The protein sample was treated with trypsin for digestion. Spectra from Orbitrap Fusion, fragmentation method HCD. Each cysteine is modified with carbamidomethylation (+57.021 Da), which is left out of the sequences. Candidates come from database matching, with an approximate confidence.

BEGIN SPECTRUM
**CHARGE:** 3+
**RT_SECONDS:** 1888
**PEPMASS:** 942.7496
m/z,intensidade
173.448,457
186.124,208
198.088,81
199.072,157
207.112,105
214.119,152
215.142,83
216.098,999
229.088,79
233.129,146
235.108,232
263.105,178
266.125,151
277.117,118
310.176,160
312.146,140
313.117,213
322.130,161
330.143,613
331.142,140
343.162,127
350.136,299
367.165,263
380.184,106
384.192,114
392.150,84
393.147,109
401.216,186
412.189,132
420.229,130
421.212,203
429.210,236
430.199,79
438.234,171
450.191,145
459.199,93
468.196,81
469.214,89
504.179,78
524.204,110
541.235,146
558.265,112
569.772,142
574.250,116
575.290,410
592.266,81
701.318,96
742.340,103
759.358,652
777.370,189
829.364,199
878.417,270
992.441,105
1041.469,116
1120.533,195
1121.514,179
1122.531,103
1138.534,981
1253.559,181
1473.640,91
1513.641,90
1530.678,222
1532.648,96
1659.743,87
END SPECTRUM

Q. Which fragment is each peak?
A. y2 +YK 310.176; y3 +Q 438.234; y4 +H 575.290; y5 +W[Oxidation] 777.370; y6 +T 878.417; y7 +Y 1041.469; y8 +P 1138.534; y8++ 569.772; y9 +D 1253.559; y11 +GY 1473.640; y12 +G 1530.678; b2 +TN 216.098; b3 +N 330.143; b4 +V 429.210; y3-NH3 421.212; y4-NH3 558.265; y8-H2O 1120.533; y8-NH3 1121.514; y12-NH3 1513.641; b2-H2O 198.088; b2-NH3 199.072; b3-NH3 313.117; b4-NH3 412.189; b5-NH3 541.235; a4 401.216; internal NV-CO 186.124; internal SF-CO 207.112; internal NV 214.119; internal SF 235.108; internal FD 263.105; internal HQ 266.125; internal FE 277.117; internal NVE 343.162; internal SFD 350.136; internal W[Oxidation]HQ 468.196; internal PYTW[Oxidation]HQ 829.364

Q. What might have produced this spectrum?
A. {"TNNVELSFDFEGGYDPYTW[Oxidation]HQYK": "strong"}

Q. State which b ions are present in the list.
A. b2, b3 and b4.

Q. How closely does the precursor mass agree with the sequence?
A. Calculation gives m/z 942.7488, hence an error of +0.9 ppm.

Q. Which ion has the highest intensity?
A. What appears at m/z 216.098 is b2, namely the first 2 residues (TN), charge 1+.